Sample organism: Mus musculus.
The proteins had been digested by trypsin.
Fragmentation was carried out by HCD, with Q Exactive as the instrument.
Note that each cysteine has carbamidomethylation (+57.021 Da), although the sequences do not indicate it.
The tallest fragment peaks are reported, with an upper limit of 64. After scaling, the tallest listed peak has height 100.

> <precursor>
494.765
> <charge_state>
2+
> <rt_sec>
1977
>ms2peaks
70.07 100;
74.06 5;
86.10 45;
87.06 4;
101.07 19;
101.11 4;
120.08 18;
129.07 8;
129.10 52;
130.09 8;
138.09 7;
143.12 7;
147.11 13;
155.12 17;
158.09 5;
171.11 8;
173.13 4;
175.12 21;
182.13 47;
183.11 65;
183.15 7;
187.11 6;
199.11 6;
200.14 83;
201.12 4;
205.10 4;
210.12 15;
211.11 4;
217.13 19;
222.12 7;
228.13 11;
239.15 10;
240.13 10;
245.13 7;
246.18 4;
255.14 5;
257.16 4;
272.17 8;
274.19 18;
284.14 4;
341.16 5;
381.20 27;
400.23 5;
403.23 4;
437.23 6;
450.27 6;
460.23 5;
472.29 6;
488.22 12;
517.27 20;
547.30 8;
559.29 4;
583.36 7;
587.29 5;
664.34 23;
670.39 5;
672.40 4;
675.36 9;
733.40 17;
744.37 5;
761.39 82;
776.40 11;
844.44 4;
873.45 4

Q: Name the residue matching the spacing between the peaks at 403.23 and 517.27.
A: Taking the difference yields 114.04, in agreement with asparagine (N), residue mass 114.04.

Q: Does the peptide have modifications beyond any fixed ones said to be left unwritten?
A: Modifications to report: none.

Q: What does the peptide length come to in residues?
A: Number of residues: 8.

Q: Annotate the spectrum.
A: imm(P) = 70.07 | imm(N) = 87.06 | a1 = 101.07 | imm(F) = 120.08 | y1-NH3 = 158.09 | y1 = 175.12 | a2 = 200.14 | b2-H2O = 210.12 | b2-NH3 = 211.11 | int(PF-CO) = 217.13 | b2 = 228.13 | int(PF) = 245.13 | y2-NH3 = 257.16 | y2 = 274.19 | y6^2+ = 381.20 | y3 = 403.23 | y4 = 517.27 | y5 = 664.34 | y6-NH3 = 744.37 | y6 = 761.39

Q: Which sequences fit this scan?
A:
1. QVPFNEVR | near certain

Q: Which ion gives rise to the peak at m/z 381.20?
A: What appears at m/z 381.20 is y6^2+, namely the last 6 residues (PFNEVR), charge 2+.

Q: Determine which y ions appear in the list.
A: y1, y2, y3, y4, y5 and y6.

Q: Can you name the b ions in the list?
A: b2.

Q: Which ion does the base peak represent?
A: At m/z 70.07: imm(P), corresponding to the immonium ion of proline.